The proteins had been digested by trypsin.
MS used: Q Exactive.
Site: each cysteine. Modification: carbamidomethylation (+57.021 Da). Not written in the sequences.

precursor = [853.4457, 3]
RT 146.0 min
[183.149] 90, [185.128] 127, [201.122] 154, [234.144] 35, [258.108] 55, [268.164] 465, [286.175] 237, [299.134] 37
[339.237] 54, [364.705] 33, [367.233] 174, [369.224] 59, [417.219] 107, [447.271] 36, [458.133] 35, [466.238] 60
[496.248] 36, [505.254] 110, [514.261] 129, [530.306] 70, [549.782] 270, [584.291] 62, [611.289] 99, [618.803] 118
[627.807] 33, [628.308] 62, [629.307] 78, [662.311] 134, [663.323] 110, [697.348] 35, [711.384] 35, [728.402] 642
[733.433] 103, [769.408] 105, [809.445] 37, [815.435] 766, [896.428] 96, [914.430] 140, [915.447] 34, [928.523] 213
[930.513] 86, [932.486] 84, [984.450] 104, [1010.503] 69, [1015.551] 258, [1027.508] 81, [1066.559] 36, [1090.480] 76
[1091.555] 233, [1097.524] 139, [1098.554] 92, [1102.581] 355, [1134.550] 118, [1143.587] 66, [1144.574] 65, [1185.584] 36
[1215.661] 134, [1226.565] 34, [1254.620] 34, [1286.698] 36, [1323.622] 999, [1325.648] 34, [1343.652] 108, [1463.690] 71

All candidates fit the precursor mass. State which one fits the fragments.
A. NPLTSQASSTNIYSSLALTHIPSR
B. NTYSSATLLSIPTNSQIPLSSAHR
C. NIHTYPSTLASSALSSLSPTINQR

It is C, NIHTYPSTLASSALSSLSPTINQR. b and y ions with a match: 0 for A, 0 for B and 19 for C.

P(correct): 99%
Peak annotations: {"internal LS": 201.12, "y6^2": 364.71, "y3": 417.22, "b4": 466.24, "b9-18^2": 505.25, "b9^2": 514.26, "y4": 530.31, "b10^2": 549.78, "b11-18^2": 584.29, "b5-18": 611.29, "b12-18^2": 627.81, "b12-17^2": 628.31, "b5": 629.31, "b13-18^2": 663.32, "y6-17": 711.38, "y6": 728.40, "y7": 815.44, "b8-18": 896.43, "b8": 914.43, "y8": 928.52, "b9-17": 1010.50, "y9": 1015.55, "b9": 1027.51, "b10": 1098.55, "y10": 1102.58, "b11": 1185.58, "y11": 1215.66, "b12-18": 1254.62, "y12": 1286.70, "b13-18": 1325.65, "b13": 1343.65}
Probable co-eluting peptide: ALTVPELTQQMFDSK (2+), giving b2 185.13, y2 234.14, b3 286.18, y9 1097.52, y10 1226.57, y11 1323.62